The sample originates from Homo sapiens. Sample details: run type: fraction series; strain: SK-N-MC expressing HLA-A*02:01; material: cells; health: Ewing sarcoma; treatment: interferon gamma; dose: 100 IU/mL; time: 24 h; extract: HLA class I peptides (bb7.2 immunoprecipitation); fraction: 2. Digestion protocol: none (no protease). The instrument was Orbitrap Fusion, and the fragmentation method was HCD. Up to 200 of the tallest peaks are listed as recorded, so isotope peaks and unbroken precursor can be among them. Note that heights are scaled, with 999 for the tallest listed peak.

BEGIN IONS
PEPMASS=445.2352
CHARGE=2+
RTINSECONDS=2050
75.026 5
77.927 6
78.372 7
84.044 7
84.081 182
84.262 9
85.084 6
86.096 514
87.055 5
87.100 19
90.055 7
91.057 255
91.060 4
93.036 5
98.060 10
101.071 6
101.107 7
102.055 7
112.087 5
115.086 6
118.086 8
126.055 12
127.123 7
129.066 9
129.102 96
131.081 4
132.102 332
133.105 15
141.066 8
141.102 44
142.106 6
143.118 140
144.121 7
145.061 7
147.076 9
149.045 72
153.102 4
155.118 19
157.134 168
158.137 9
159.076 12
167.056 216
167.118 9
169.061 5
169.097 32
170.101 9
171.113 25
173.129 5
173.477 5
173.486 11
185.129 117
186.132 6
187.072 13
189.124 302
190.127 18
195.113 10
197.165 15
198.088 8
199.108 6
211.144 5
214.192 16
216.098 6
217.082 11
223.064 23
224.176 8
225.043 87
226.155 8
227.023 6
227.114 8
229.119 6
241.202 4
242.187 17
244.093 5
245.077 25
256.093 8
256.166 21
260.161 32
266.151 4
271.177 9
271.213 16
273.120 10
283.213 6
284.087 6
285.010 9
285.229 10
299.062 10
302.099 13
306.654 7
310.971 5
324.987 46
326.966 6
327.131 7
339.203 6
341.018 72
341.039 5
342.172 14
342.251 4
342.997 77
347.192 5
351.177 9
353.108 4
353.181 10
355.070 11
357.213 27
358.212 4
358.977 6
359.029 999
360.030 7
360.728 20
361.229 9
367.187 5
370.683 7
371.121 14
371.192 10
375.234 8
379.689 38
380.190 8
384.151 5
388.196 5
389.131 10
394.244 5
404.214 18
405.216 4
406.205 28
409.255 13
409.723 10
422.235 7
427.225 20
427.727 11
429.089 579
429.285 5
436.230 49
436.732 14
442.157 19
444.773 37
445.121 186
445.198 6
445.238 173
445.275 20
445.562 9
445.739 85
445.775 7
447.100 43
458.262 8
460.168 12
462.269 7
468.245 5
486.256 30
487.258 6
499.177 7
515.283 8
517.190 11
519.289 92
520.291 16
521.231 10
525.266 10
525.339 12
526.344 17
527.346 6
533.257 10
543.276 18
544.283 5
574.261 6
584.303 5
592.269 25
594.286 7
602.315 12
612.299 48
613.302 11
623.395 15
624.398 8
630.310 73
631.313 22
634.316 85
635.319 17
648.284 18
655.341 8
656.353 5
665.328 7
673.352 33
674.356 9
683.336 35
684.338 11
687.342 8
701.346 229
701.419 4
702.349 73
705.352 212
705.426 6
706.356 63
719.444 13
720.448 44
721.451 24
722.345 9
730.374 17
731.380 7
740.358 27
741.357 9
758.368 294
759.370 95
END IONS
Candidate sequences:
* KIDEGSAGL (confident, 99%)
Mods: none
Formula: C37H64N10O15
Calculated monoisotopic mass: 888.4553 Da
Precursor mass error: +0.7 ppm
Cleavages seen: 7 of 8
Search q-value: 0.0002
Source protein: WD repeat-containing protein WRAP73 (WRAP73, Q9P2S5)
Organism: Homo sapiens
Residues whose order the peaks leave open: K1-I2
Annotation: 84.044 [imm(E-H2O)], 84.081 [imm(K-NH3)], 85.084 [imm(K-NH3) iso1], 86.096 [imm(L/I)], 87.100 [imm(L/I) iso1], 101.107 [a1], 102.055 [imm(E)], 132.102 [y1], 133.105 [y1 iso1], 171.113 [y2-H2O], 189.124 [y2], 190.127 [y2 iso1], 198.088 [internal GSA-H2O], 214.192 [a2], 216.098 [internal GSA], 224.176 [b2-H2O], 242.187 [b2], 260.161 [y3], 273.120 [internal GSAG], 284.087 [internal DEG-H2O], 302.099 [internal DEG], 306.654 [b6-H2O^2], 339.203 [b3-H2O], 342.172 [b7-H2O^2], 347.192 [y4], 351.177 [b7^2], 357.213 [b3], 370.683 [b8-H2O^2], 379.689 [b8^2], 380.190 [b8^2 iso1], 389.131 [internal DEGS], 404.214 [y5], 405.216 [y5 iso1], 436.230 [precursor-H2O^2], 436.732 [precursor-H2O^2 iso1], 445.238 [precursor^2], 445.739 [precursor^2 iso1], 458.262 [a4], 468.245 [b4-H2O], 486.256 [b4], 487.258 [b4 iso1], 515.283 [a5], 525.266 [b5-H2O], 533.257 [y6], 543.276 [b5], 544.283 [b5 iso1], 602.315 [a6], 612.299 [b6-H2O], 613.302 [b6-H2O iso1], 630.310 [b6], 631.313 [b6 iso1], 648.284 [y7], 673.352 [a7], 674.356 [a7 iso1], 683.336 [b7-H2O], 684.338 [b7-H2O iso1], 701.346 [b7], 702.349 [b7 iso1], 730.374 [a8], 731.380 [a8 iso1], 740.358 [b8-H2O], 741.357 [b8-H2O iso1], 758.368 [b8], 759.370 [b8 iso1]
Probably mixed in: ALADGSSRL/2 at m/z 445.24, with 185.129 [b2], 256.166 [b3], 371.192 [b4], 375.234 [y3], 462.269 [y4], 519.289 [y5], 634.316 [y6], 705.352 [y7]